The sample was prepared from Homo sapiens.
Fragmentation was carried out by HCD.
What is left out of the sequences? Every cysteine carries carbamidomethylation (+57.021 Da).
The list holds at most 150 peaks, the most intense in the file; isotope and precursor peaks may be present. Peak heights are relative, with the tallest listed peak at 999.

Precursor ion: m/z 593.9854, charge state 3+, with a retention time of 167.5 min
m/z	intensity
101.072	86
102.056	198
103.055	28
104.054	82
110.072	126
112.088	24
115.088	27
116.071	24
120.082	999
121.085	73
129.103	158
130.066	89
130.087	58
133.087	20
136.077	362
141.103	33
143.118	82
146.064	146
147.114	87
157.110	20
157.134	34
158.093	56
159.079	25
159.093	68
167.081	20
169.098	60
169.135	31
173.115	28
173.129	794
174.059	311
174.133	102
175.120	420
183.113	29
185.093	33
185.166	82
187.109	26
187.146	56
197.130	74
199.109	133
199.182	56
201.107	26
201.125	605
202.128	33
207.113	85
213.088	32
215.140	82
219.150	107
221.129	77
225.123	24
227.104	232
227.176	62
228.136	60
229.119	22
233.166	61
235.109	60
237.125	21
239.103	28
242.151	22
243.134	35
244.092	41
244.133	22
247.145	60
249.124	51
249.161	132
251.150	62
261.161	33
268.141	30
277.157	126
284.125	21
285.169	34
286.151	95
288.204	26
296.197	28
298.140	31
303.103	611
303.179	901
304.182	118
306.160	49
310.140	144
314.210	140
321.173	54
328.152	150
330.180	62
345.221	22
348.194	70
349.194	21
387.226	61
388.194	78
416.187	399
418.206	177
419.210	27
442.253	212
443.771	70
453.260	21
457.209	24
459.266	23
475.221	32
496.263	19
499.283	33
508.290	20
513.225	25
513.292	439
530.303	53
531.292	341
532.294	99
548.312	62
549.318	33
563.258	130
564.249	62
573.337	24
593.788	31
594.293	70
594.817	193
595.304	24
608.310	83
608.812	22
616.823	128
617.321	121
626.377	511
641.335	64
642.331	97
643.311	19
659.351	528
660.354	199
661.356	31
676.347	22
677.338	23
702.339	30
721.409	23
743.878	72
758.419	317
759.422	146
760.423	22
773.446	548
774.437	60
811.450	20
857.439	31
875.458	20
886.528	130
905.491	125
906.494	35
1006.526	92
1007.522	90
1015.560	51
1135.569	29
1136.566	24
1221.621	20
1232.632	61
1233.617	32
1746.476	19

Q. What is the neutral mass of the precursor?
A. Result 1778.934 Da; calc: (m/z − 1.00728) × 3.

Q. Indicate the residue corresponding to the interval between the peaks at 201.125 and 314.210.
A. Gap 113.085: leucine or isoleucine (L/I), residue mass 113.084.

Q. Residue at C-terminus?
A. Residue: arginine (R).

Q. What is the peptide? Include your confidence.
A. SLLYAPETFVQLDQR
P(correct): 0.99

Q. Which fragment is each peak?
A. imm F 120.082 | y2 303.179 | a2 173.129 | b2 201.125 | y5 659.351 | y1 175.120 | imm Y 136.077 | y4 531.292 | y6 758.419 | PE internal 227.104 | y5 M+1 660.354 | imm E 102.056 | y3 418.206 | PET internal 328.152 | y6 M+1 759.422 | PET-H2O internal 310.140 | b3 314.210 | PE-CO internal 199.109 | LY-CO internal 249.161 | y10++ 616.823 | LY internal 277.157 | y7 905.491 | y10++ M+1 617.321 | y2 M+1 304.182 | FV-CO internal 219.150 | a2 M+1 174.133 | y4 M+1 532.294 | y5-NH3 642.331 | y2-NH3 286.151 | imm Q 101.072 | YA-CO internal 207.113 | y10-NH3++ 608.310 | TF-CO internal 221.129 | imm F M+1 121.085 | LYA internal 348.194 | y5-H2O 641.335 | b5 548.312 | LL internal 227.176 | y5++ 330.180 | y10 1232.632 | AP internal 169.098 | YA internal 235.109 | FV internal 247.145 | VQ internal 228.136 | y1-NH3 158.093 | LL-CO internal 199.182 | y5-H2O++ 321.173 | b5-H2O 530.303 | TF internal 249.124 | DQ internal 244.092 | y7 M+1 906.494 | y2-H2O 285.169 | b5 M+1 549.318 | b2 M+1 202.128 | AP-CO internal 141.103 | PETF internal 475.221 | APE internal 298.140 | y5 M+2 661.356 | b8-H2O 857.439 | b2-H2O 183.113 | b3-H2O 296.197 | y3 M+1 419.210 | imm R-NH3 112.088 | b4-H2O 459.266 | LD internal 229.119 | QL internal 242.151 | y6 M+2 760.423 | y10-NH3++ M+1 608.812 | LYA internal M+1 349.194 | y1-H2O 157.110 | b8 875.458

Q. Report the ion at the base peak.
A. m/z 120.082 is due to imm F, that is, the immonium ion of phenylalanine.

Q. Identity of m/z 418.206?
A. The peak at m/z 418.206 comes from y3, that is, the last 3 residues (DQR), charge 1+.

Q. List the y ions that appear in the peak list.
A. y1, y2, y3, y4, y5, y6, y7 and y10.